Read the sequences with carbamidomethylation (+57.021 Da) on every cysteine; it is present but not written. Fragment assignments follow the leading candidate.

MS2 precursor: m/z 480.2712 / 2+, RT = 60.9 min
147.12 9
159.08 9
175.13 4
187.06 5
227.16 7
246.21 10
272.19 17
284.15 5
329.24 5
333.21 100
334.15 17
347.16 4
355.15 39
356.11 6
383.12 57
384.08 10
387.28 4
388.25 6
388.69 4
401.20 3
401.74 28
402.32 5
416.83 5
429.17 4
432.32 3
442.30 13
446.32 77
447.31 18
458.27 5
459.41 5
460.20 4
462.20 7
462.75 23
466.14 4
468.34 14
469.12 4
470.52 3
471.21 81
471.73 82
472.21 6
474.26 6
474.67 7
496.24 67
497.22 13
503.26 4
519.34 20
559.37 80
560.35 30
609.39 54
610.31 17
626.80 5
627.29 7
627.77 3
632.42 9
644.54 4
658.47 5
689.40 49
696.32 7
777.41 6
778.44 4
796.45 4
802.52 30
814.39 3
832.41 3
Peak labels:
* 147.12 = y1
* 246.21 = y2
* 333.21 = y3
* 446.32 = y4
* 559.37 = y5
* 658.47 = y6
* 187.06 = b2
* 401.20 = b4
* 627.29 = b6
* 284.15 = b3-H2O
* 383.12 = b4-H2O
* 496.24 = b5-H2O
* 609.39 = b6-H2O
* 696.32 = b7-H2O
* 159.08 = a2
* 471.73 = precursor-H2O++
* 384.08 = b4-H2O iso1
* 447.31 = y4 iso1
* 497.22 = b5-H2O iso1
* 560.35 = y5 iso1
* 610.31 = b6-H2O iso1
Proposed peptides:
  EGDVLLSVK (99%)
Molecular formula: C42H74N10O15
Theoretical neutral mass: 958.5335 Da
Precursor error: -5.9 ppm
Intensity explained: 58%
Bonds covered: 7 of 8
From protein: Calmodulin (AB1Y20_022255, A0AB34JFT2)
Protein positions: 46-54
Observed mass: 958.528 Da
Residues whose order the peaks leave open: E1-G2

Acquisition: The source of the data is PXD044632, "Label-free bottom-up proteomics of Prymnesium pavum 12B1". Sample source (organism): Prymnesium parvum. The sample: strain: 12B1; material: lyophilized cell pellet; extract: tryptic peptides (urea/SDS lysate). The digesting enzyme was trypsin. The peptide ions were fragmented by CID; the mass spectrometer was Orbitrap Fusion. The fragment scans are low resolution (about ±0.5 m/z).